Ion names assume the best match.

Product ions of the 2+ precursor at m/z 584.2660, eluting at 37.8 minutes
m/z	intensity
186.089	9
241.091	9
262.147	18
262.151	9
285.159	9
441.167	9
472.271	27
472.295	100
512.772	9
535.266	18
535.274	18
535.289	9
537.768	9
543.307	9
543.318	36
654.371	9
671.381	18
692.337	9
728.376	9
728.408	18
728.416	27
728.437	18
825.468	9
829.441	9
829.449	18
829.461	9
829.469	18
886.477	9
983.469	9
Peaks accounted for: 262.151 y2 +SR, 472.295 y4 +PL, 543.318 y5 +A, 671.381 y6 +Q, 728.408 y7 +G, 829.449 y8 +T, 886.477 y9 +G, 241.091 b3-H3PO4, 535.274 precursor-H3PO4(2+), 186.089 internal GQ
ID: NS[Phospho]GTGQAPLSR
Conf.: 0.99
PTMs: phosphorylation on S2; Monoisotopic mass: 1166.5081 Da; Error: +8.0 ppm; Intensity explained: 50%; Bonds covered: 7 of 10; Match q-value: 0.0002; Order taken from the database: N1-S2, P8-L9, S10-R11

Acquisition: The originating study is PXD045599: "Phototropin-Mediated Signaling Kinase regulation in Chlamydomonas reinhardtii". Sample: Chlamydomonas reinhardtii. The peptides result from digestion with trypsin. MS used: TripleTOF 5600.